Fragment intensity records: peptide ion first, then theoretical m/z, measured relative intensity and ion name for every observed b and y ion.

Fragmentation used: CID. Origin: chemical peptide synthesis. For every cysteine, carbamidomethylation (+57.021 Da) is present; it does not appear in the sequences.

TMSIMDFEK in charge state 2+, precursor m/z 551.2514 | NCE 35
pk 233.095 210 = b2
pk 320.127 40 = b3
pk 423.224 20 = y3
pk 433.212 20 = b4
pk 500.728 20 = y8^2
pk 538.251 50 = y4
pk 669.291 170 = y5
pk 679.279 10 = b6
pk 782.375 90 = y6
pk 869.407 1000 = y7
pk 955.390 10 = b8

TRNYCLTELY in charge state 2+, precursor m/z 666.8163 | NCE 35
pk 258.156 10 = b2
pk 295.165 140 = y2
pk 372.199 20 = b3
pk 424.208 30 = y3
pk 455.216 20 = b7^2
pk 519.737 370 = b8^2
pk 525.255 70 = y4
pk 535.262 60 = b4
pk 576.279 1000 = b9^2
pk 638.340 90 = y5
pk 695.293 60 = b5
pk 798.370 20 = y6
pk 808.377 160 = b6
pk 909.425 130 = b7
pk 1038.467 410 = b8
pk 1075.476 10 = y8
pk 1151.551 120 = b9

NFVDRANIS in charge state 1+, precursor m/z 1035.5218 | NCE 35
pk 361.187 20 = b3
pk 476.214 31 = b4
pk 560.315 939 = y5
pk 632.315 194 = b5
pk 675.342 82 = y6
pk 703.352 82 = b6
pk 774.410 51 = y7
pk 817.395 377 = b7
pk 921.479 61 = y8
pk 930.479 1000 = b8

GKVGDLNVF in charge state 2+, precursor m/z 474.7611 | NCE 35
pk 166.086 390 = y1
pk 186.124 140 = b2
pk 265.155 90 = y2
pk 285.192 70 = b3
pk 342.214 50 = b4
pk 379.198 60 = y3
pk 392.222 200 = b8^2
pk 446.250 20 = y8^2
pk 457.241 140 = b5
pk 492.282 50 = y4
pk 570.325 120 = b6
pk 607.309 20 = y5
pk 664.330 40 = y6
pk 684.367 160 = b7
pk 763.398 170 = y7
pk 783.436 1000 = b8

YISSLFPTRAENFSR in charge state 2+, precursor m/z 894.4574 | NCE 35
pk 262.151 24 = y2
pk 277.155 119 = b2
pk 364.187 95 = b3
pk 409.219 95 = y3
pk 440.225 24 = y7^2
pk 451.219 71 = b4
pk 523.262 1000 = y4
pk 539.275 238 = y9^2
pk 564.303 71 = b5
pk 612.810 238 = y10^2
pk 652.305 119 = y5
pk 669.352 238 = y11^2
pk 711.371 71 = b6
pk 712.868 238 = y12^2
pk 723.342 452 = y6
pk 756.384 357 = y13^2
pk 763.886 48 = b13^2
pk 807.402 48 = b14^2
pk 812.926 95 = y14^2
pk 879.443 643 = y7
pk 980.491 48 = y8
pk 1065.573 190 = b9
pk 1077.544 167 = y9
pk 1136.610 95 = b10
pk 1224.612 95 = y10
pk 1265.652 952 = b11
pk 1379.695 143 = b12
pk 1511.760 24 = y13
pk 1526.764 95 = b13
pk 1613.796 286 = b14

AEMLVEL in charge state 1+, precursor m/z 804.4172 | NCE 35
pk 261.145 20 = y2
pk 332.127 130 = b3
pk 360.213 30 = y3
pk 445.212 260 = b4
pk 473.297 90 = y4
pk 544.280 960 = b5
pk 604.337 80 = y5
pk 673.323 1000 = b6